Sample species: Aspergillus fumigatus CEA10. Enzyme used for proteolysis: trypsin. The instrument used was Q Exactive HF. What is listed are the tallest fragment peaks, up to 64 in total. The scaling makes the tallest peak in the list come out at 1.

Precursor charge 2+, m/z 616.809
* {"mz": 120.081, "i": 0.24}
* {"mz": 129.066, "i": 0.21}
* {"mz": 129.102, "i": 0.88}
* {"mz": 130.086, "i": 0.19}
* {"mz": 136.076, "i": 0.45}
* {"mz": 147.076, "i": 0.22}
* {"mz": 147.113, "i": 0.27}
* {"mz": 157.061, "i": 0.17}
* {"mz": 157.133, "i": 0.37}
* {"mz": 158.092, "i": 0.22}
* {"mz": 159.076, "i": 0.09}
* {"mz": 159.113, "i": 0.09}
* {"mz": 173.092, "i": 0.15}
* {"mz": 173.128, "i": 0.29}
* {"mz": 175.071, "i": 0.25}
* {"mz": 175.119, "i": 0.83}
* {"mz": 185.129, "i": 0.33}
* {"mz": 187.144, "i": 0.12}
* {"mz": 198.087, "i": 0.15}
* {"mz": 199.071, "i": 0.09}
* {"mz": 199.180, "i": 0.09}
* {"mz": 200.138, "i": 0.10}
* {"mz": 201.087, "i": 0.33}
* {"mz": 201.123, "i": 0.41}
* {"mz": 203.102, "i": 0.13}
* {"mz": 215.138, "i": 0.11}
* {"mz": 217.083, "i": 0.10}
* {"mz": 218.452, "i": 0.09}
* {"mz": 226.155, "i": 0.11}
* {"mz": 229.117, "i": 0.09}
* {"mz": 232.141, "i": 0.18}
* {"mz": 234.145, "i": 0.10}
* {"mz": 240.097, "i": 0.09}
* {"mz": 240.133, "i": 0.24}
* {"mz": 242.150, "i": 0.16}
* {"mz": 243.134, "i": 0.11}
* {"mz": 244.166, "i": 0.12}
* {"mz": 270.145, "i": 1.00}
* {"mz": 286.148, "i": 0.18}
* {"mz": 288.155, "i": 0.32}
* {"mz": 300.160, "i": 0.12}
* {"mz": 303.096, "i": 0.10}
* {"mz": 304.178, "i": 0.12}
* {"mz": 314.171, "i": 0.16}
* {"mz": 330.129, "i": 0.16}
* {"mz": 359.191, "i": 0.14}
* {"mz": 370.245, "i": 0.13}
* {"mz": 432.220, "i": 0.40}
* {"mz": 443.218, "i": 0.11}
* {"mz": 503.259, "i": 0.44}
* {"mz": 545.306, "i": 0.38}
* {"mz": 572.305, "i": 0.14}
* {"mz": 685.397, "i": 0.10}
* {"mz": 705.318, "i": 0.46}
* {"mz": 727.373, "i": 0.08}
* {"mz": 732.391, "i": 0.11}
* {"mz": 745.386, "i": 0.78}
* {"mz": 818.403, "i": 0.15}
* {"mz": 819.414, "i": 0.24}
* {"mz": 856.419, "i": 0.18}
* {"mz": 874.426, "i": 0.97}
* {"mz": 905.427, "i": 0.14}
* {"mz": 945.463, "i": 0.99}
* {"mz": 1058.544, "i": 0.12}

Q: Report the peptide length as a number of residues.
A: It has 12 residues.

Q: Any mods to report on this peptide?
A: None to report.

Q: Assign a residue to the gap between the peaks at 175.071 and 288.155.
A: A residue mass of 113.084, that of leucine or isoleucine (L/I), matches the observed gap of 113.084.

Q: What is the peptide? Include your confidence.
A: SSLAEEALEAGR
Confidence: 99%

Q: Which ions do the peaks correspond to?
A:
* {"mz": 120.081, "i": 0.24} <?>
* {"mz": 129.066, "i": 0.21} <int AG>
* {"mz": 129.102, "i": 0.88} <?>
* {"mz": 130.086, "i": 0.19} <?>
* {"mz": 136.076, "i": 0.45} <?>
* {"mz": 147.076, "i": 0.22} <a2>
* {"mz": 147.113, "i": 0.27} <?>
* {"mz": 157.061, "i": 0.17} <b2-H2O>
* {"mz": 157.133, "i": 0.37} <int LA-CO>
* {"mz": 158.092, "i": 0.22} <y1-NH3>
* {"mz": 159.076, "i": 0.09} <?>
* {"mz": 159.113, "i": 0.09} <?>
* {"mz": 173.092, "i": 0.15} <int AE-CO>
* {"mz": 173.128, "i": 0.29} <int SL-CO>
* {"mz": 175.071, "i": 0.25} <b2>
* {"mz": 175.119, "i": 0.83} <y1>
* {"mz": 185.129, "i": 0.33} <int LA>
* {"mz": 187.144, "i": 0.12} <?>
* {"mz": 198.087, "i": 0.15} <?>
* {"mz": 199.071, "i": 0.09} <?>
* {"mz": 199.180, "i": 0.09} <?>
* {"mz": 200.138, "i": 0.10} <?>
* {"mz": 201.087, "i": 0.33} <int AE>
* {"mz": 201.123, "i": 0.41} <int SL>
* {"mz": 203.102, "i": 0.13} <?>
* {"mz": 215.138, "i": 0.11} <int LE-CO>
* {"mz": 217.083, "i": 0.10} <?>
* {"mz": 218.452, "i": 0.09} <?>
* {"mz": 226.155, "i": 0.11} <?>
* {"mz": 229.117, "i": 0.09} <?>
* {"mz": 232.141, "i": 0.18} <y2>
* {"mz": 234.145, "i": 0.10} <?>
* {"mz": 240.097, "i": 0.09} <?>
* {"mz": 240.133, "i": 0.24} <?>
* {"mz": 242.150, "i": 0.16} <?>
* {"mz": 243.134, "i": 0.11} <int LE>
* {"mz": 244.166, "i": 0.12} <?>
* {"mz": 270.145, "i": 1.00} <b3-H2O>
* {"mz": 286.148, "i": 0.18} <y3-NH3>
* {"mz": 288.155, "i": 0.32} <b3>
* {"mz": 300.160, "i": 0.12} <y6-NH3++>
* {"mz": 303.096, "i": 0.10} <?>
* {"mz": 304.178, "i": 0.12} <?>
* {"mz": 314.171, "i": 0.16} <int LAE>
* {"mz": 330.129, "i": 0.16} <int AEE>
* {"mz": 359.191, "i": 0.14} <b4>
* {"mz": 370.245, "i": 0.13} <?>
* {"mz": 432.220, "i": 0.40} <y4>
* {"mz": 443.218, "i": 0.11} <?>
* {"mz": 503.259, "i": 0.44} <?>
* {"mz": 545.306, "i": 0.38} <y5>
* {"mz": 572.305, "i": 0.14} <?>
* {"mz": 685.397, "i": 0.10} <?>
* {"mz": 705.318, "i": 0.46} <?>
* {"mz": 727.373, "i": 0.08} <y7-H2O>
* {"mz": 732.391, "i": 0.11} <?>
* {"mz": 745.386, "i": 0.78} <y7>
* {"mz": 818.403, "i": 0.15} <?>
* {"mz": 819.414, "i": 0.24} <?>
* {"mz": 856.419, "i": 0.18} <y8-H2O>
* {"mz": 874.426, "i": 0.97} <y8>
* {"mz": 905.427, "i": 0.14} <?>
* {"mz": 945.463, "i": 0.99} <y9>
* {"mz": 1058.544, "i": 0.12} <y10>
Probable second peptide in the scan: KQISNLQQSISDAEQR, 3+, precursor 615.65. Ions: 370.245: b3, 503.259: y4, 705.318: y6, 818.403: y7, 905.427: y8